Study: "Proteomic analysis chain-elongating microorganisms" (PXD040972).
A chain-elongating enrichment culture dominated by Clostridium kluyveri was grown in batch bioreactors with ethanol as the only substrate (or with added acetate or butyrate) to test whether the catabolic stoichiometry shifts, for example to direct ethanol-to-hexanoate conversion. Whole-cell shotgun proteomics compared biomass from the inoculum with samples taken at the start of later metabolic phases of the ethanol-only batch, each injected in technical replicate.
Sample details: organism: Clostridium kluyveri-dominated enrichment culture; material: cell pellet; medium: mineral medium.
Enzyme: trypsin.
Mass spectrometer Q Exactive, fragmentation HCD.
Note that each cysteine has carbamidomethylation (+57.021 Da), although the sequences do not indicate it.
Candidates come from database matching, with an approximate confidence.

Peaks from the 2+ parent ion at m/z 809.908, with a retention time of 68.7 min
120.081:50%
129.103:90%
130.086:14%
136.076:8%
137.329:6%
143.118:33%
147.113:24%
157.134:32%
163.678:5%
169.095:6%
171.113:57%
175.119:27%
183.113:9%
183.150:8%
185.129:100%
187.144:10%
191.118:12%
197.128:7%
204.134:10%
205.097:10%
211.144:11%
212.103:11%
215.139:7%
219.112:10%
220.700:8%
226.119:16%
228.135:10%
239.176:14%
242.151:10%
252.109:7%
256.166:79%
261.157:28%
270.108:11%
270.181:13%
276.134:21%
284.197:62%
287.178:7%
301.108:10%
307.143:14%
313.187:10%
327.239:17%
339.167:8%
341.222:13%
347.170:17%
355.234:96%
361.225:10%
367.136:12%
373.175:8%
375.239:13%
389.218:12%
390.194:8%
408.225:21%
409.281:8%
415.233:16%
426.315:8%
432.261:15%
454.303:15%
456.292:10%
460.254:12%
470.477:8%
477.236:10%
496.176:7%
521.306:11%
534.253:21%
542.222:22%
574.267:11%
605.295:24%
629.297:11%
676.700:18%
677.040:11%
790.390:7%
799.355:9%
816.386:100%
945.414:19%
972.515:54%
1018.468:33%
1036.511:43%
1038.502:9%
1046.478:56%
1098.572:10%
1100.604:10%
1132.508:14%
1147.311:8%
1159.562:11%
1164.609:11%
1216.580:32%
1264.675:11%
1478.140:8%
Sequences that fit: {"IAAFGLTEPNAGSDAGK": "99%"}
Mods: none; Theoretical neutral mass: 1617.7999 Da; Share of listed intensity explained: 43%; Measured neutral mass: 1617.801 Da; Order not fixed by the main ion series: I1-A2, T7-E8, P9-N10, S13-A15
Labelled peaks: y(1) +K (147.113), y(2) +G (204.134), y(5) +SDA (477.236), y(6) +G (534.253), y(7) +A (605.295), y(9) +PN (816.386), y(11) +TE (1046.478), y(12) +L (1159.562), y(13) +G (1216.580), b(2) +IA (185.129), b(3) +A (256.166), b(5) +FG (460.254), y(1)-H2O (129.103), y(1)-NH3 (130.086), y(4)-NH3 (373.175), y(9)-NH3 (799.355), a(2) (157.134), a(5) (432.261), int AFG (276.134), int AAFG (347.170), int AFGL (389.218), int PNAGSD (542.222), Imm-F (120.081)